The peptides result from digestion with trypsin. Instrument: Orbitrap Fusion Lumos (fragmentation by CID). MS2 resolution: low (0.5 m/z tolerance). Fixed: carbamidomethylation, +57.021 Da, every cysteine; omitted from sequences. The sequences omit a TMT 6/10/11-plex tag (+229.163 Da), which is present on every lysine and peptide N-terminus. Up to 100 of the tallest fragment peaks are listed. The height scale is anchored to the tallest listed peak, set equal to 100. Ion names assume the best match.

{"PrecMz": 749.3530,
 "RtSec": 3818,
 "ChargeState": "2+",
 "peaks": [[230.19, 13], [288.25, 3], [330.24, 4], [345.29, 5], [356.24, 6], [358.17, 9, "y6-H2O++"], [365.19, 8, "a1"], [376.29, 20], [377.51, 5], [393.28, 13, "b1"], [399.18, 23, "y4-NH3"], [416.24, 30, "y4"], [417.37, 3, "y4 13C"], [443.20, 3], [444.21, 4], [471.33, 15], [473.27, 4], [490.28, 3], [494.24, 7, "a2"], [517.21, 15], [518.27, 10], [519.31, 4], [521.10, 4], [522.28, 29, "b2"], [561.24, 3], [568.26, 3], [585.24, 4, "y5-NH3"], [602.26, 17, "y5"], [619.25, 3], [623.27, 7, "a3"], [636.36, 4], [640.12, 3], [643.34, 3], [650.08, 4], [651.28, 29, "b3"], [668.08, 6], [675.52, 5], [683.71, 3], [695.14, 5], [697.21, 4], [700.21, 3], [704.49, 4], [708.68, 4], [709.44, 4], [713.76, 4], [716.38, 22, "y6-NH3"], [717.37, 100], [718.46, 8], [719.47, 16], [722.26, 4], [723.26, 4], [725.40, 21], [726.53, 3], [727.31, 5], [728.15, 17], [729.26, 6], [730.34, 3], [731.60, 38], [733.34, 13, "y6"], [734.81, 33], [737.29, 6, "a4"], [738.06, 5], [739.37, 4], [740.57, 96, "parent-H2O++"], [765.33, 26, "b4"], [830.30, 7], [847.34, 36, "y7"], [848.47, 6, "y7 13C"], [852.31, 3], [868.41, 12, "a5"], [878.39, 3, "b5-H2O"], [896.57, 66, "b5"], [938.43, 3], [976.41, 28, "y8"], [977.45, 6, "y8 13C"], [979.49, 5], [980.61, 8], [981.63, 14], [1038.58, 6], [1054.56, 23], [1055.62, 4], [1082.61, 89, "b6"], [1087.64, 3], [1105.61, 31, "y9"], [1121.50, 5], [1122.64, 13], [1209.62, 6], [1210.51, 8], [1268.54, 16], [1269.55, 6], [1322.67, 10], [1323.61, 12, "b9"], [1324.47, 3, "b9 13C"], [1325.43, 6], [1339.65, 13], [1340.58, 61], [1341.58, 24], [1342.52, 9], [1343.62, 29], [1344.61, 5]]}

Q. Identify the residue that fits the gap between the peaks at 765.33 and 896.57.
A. The separation is 131.24, consistent with methionine (M) at residue mass 131.04.

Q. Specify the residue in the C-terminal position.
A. Arginine (R)

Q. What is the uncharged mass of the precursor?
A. 1496.691 Da, calculated as (m/z − 1.00728) × 2.

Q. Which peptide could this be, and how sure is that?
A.
1. YEENMWPGSR (99%)